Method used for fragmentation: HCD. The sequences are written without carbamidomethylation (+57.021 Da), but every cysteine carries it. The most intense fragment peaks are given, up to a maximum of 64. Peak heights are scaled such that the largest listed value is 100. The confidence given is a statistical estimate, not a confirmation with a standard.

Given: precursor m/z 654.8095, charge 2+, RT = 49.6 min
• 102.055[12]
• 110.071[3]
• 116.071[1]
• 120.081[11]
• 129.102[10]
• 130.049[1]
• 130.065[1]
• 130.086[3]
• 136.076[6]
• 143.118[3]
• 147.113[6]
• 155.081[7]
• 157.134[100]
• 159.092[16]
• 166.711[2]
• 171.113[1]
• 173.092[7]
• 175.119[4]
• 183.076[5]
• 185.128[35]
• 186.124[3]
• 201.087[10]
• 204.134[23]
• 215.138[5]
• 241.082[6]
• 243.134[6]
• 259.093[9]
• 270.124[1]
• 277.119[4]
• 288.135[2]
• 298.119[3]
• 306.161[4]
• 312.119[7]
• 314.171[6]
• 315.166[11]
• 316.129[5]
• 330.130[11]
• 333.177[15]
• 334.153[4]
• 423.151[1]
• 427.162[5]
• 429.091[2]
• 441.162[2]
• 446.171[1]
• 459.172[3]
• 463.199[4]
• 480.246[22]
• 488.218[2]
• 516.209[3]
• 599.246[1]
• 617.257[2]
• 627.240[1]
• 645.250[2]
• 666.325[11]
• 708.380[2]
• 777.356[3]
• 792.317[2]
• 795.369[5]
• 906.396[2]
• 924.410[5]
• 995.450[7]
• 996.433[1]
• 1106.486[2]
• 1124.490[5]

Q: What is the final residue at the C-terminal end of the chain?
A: It is lysine (K).

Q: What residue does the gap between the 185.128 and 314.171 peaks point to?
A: The residue mass of glutamate (E) is 129.043, which matches the gap of 129.043.

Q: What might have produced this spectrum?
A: ALEAEEWFEGK
Confidence: near certain, 99%
Other contenders: n/a

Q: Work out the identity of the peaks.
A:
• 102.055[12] Imm-E
• 110.071[3] none
• 116.071[1] none
• 120.081[11] Imm-F
• 129.102[10] y1-H2O
• 130.049[1] none
• 130.065[1] none
• 130.086[3] y1-NH3
• 136.076[6] none
• 143.118[3] none
• 147.113[6] y1
• 155.081[7] none
• 157.134[100] a2
• 159.092[16] Imm-W
• 166.711[2] none
• 171.113[1] none
• 173.092[7] int EA-CO
• 175.119[4] none
• 183.076[5] int EA-H2O
• 185.128[35] b2
• 186.124[3] y2-H2O
• 201.087[10] int EA
• 204.134[23] y2
• 215.138[5] int LE-CO
• 241.082[6] int EE-H2O
• 243.134[6] int LE
• 259.093[9] int EE
• 270.124[1] none
• 277.119[4] int FE
• 288.135[2] int EW-CO
• 298.119[3] int EW-H2O
• 306.161[4] int WF-CO
• 312.119[7] int EAE-H2O
• 314.171[6] b3
• 315.166[11] y3-H2O
• 316.129[5] int EW
• 330.130[11] int EAE
• 333.177[15] y3
• 334.153[4] int WF
• 423.151[1] none
• 427.162[5] none
• 429.091[2] none
• 441.162[2] none
• 446.171[1] none
• 459.172[3] int EAEE
• 463.199[4] int EWF
• 480.246[22] y4
• 488.218[2] none
• 516.209[3] int AEEW
• 599.246[1] none
• 617.257[2] none
• 627.240[1] none
• 645.250[2] none
• 666.325[11] y5
• 708.380[2] none
• 777.356[3] y6-H2O
• 792.317[2] none
• 795.369[5] y6
• 906.396[2] y7-H2O
• 924.410[5] y7
• 995.450[7] y8
• 996.433[1] none
• 1106.486[2] y9-H2O
• 1124.490[5] y9